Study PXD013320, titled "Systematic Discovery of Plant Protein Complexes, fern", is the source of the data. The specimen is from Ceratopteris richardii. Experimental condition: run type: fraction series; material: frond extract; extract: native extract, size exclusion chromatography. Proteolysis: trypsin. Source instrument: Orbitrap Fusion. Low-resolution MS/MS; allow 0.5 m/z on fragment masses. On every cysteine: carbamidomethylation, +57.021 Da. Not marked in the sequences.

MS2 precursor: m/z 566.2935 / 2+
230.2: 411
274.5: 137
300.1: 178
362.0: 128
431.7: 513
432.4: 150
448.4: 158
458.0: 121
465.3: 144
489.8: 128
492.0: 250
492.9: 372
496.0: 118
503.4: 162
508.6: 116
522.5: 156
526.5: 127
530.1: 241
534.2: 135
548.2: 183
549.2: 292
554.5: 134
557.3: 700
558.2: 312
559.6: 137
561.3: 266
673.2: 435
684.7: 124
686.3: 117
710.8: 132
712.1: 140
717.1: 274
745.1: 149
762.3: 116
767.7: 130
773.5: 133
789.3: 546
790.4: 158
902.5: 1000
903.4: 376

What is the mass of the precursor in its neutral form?
1130.572 Da, the result of (m/z minus 1.00728) times 2.

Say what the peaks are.
561.3 is y(4) | 789.3 is y(6) | 902.5 is y(7) | 230.2 is b(2) | 557.3 is parent-H2O^2 | 790.4 is y(6) iso1 | 903.4 is y(7) iso1

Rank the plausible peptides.
  TQLDLAWER - 98%

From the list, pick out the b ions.
b2.

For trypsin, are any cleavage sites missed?
There are none.

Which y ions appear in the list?
y4, y6 and y7.